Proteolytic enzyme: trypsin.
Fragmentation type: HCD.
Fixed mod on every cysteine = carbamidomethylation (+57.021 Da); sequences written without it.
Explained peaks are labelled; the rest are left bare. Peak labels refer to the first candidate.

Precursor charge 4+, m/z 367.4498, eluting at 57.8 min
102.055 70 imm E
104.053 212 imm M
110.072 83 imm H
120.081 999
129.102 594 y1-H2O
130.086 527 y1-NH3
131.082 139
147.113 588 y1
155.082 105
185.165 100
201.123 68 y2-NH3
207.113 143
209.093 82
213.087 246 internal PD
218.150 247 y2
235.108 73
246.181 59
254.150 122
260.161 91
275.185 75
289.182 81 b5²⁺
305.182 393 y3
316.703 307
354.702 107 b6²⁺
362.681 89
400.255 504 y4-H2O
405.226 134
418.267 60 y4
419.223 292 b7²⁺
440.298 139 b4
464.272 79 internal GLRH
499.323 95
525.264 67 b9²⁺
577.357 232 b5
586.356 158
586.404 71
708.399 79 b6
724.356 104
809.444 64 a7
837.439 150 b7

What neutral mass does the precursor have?
1465.770 Da. Working: subtract the proton mass 1.00728 from the m/z, then multiply by 4.

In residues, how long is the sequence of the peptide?
Peptide length = 13 residues.

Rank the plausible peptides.
* LGLRHMEPDLSAK (secure, 99%)

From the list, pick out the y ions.
y1, y2, y3 and y4.

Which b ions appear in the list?
b4, b5, b6, b7 and b9.

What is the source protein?
Evolutionarily conserved signaling intermediate in Toll pathway, mitochondrial (Ecsit, Q9QZH6), residues 229 to 241.

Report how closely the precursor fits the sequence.
-0.7 ppm, based on a calculated m/z of 367.4501.